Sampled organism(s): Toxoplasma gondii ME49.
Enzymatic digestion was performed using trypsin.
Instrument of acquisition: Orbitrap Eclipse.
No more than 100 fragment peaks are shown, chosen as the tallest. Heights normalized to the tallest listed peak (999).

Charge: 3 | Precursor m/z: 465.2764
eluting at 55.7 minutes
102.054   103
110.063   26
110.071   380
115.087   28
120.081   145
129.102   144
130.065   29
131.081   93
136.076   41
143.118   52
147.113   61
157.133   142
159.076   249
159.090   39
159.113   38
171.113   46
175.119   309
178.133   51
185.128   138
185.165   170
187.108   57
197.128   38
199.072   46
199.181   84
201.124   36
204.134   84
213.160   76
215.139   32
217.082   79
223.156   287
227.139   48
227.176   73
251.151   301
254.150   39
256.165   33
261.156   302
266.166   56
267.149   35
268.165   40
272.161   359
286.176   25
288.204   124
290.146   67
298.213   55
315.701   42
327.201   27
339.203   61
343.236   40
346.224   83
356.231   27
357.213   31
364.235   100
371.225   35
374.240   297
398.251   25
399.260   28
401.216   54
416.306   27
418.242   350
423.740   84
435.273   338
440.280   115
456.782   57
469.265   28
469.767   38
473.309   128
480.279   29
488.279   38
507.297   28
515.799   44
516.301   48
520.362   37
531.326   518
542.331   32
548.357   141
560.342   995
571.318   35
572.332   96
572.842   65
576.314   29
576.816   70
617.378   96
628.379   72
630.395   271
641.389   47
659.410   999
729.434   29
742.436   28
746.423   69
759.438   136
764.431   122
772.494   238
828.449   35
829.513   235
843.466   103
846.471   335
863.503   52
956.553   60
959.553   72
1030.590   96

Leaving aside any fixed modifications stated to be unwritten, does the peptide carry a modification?
No modifications to list.

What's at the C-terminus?
R, arginine.

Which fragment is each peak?
y1 at 175.119, y2 at 290.146, y3 at 418.242, y4 at 531.326, y4++ at 266.166, y5 at 630.395, y5++ at 315.701, y6 at 759.438, y7 at 846.471, y7++ at 423.740, y8 at 959.553, y8++ at 480.279, y9 at 1030.590, y9++ at 515.799, b2 at 251.151, b3 at 364.235, b4 at 435.273, b5 at 548.357, b7 at 764.431, b8 at 863.503, y3-NH3 at 401.216, b3-H2O at 346.224, b6-H2O at 617.378, b7-H2O at 746.423, a2 at 223.156, a5 at 520.362, int LLA at 298.213, int IKD at 357.213, imm E at 102.054, imm H at 110.071, y9++ isotope at 516.301

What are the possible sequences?
HLLAISEVIKDR
Conf.: almost certain, 99%
Another precursor seems to contribute: TGLVSVLGGK [z=2] - y1 at 147.113, b2 at 159.076, y2 at 204.134, y3 at 261.156, b3 at 272.161, y4 at 374.240, y5 at 473.309, y6 at 560.342, y7 at 659.410, y8 at 772.494, y9 at 829.513